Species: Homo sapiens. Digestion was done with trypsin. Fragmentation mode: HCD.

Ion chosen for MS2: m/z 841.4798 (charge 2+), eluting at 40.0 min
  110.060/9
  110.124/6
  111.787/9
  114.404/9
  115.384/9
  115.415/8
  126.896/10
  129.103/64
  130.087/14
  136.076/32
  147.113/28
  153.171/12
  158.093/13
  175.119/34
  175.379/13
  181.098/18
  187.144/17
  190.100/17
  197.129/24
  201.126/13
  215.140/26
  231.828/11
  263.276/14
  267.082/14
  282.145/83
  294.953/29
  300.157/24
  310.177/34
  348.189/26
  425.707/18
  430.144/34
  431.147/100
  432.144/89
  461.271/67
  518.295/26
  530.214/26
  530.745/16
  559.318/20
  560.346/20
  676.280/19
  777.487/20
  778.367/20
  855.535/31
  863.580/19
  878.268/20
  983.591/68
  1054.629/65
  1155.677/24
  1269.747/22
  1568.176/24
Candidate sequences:
1. PTTLNTAGAPVVVISNK	0.99
Formula: C74H128N20O24
Precursor error: +2.4 ppm
Explained intensity: 39%
From protein: Zinc finger and BTB domain-containing protein 24 (ZBTB24, O43167)
Measured neutral mass: 1680.945 Da
Stretches of unproven order: P1-T3, L4-N5, G8-A9, P10-V12, S15-N16
Peak labels:
129.103,y1-H2O
130.087,y1-NH3
147.113,y1
181.098,b2-H2O
282.145,b3-H2O
300.157,b3
348.189,y3
461.271,y4
560.346,y5
855.535,y8
983.591,y10
1054.629,y11
1155.677,y12